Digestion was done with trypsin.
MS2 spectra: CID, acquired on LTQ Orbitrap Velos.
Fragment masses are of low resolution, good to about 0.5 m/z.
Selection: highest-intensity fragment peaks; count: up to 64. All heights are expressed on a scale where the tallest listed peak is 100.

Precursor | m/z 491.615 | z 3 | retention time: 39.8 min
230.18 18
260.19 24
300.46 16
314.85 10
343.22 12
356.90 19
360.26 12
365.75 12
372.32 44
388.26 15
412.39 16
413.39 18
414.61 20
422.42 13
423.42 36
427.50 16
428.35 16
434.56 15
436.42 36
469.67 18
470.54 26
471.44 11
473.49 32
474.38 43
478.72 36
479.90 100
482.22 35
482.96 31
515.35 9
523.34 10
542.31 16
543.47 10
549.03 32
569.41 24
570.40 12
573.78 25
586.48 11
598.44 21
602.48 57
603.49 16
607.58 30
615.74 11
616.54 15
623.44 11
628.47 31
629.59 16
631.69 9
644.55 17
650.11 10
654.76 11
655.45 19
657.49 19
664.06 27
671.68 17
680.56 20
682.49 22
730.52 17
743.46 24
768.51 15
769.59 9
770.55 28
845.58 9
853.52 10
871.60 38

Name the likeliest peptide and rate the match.
IKDASIDQLTQIK 0.99

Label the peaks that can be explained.
y2 +IK	260.19
y3 +Q	388.26
y5 +LT	602.48
y6 +Q	730.52
y6++	365.75
y7 +D	845.58
y7++	423.42
y8++ +I	479.90
y9++ +S	523.34
y11++ +DA	616.54
y12++ +K	680.56
b5	515.35
b6 +I	628.47
b6++	314.85
b7 +D	743.46
b7++	372.32
b8 +Q	871.60
b8++	436.42
b11++ +LTQ	607.58
b12++ +I	664.06
b8-H2O	853.52
y5 M+1	603.49
b6 M+1	629.59

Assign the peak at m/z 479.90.
m/z 479.90 is due to y8++, that is, the last 8 residues (IDQLTQIK), charge 2+.

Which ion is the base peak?
The signal at m/z 479.90 corresponds to y8++, namely the last 8 residues (IDQLTQIK), charge 2+.

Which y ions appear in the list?
y2, y3, y5, y6, y7, y8, y9, y11 and y12.